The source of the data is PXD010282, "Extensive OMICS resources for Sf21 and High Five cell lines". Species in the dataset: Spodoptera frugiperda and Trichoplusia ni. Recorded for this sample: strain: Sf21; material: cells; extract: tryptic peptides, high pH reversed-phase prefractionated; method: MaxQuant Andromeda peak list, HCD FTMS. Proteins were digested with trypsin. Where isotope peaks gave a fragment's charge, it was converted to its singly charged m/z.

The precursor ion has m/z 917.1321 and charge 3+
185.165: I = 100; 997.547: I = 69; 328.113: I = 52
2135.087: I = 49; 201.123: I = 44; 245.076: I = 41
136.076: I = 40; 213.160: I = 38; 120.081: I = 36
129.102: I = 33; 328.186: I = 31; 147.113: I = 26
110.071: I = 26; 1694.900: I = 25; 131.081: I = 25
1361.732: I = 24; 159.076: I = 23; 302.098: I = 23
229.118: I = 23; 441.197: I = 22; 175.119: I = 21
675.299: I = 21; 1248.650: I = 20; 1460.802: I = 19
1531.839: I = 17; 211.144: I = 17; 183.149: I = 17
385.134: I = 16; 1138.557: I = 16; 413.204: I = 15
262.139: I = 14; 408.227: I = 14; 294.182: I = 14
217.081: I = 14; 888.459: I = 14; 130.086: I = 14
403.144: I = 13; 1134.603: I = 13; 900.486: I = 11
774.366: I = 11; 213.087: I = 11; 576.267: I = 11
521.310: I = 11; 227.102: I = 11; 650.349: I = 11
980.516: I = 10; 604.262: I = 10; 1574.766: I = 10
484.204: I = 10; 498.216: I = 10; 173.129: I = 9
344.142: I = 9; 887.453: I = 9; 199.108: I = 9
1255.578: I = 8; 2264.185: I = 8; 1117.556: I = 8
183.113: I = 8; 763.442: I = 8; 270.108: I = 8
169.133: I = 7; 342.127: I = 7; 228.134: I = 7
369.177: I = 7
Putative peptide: VLDEGTPDDLYAVLNHPHLELNFK
Match probability: 0.99
Chemical formula: C125H189N31O39; Calculated mass: 2748.3759 Da; Mass error: -0.5 ppm; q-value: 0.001; Residues the ladder does not order: V1-L2, E4-T6, P7-L10
Marked peaks: y1 147.113; y2 294.182; y3 408.227; y4 521.310; y5 650.349; y6 763.442; y7 900.486; y8 997.547; y9 1134.603; y10 1248.650; y11 1361.732; y12 1460.802; y13 1531.839; y14 1694.900; y18 2135.087; b2 213.160; b3 328.186; y1-18 129.102; y1-17 130.086; y8-17 980.516; y20-17^2+ 1138.557; a2 185.165; GT-28 internal 131.081; GT internal 159.076; TP internal 199.108; LD-28 internal 201.123; PD internal 213.087; DE-28 internal 217.081; LN internal 228.134; LD internal 229.118; DE internal 245.076; DEG internal 302.098; PDD internal 328.113; DDL internal 344.142; DEGT internal 403.144; PDDL internal 441.197; PDDLY internal 604.262; PDDLYA internal 675.299; immonium H 110.071; immonium F 120.081; immonium Y 136.076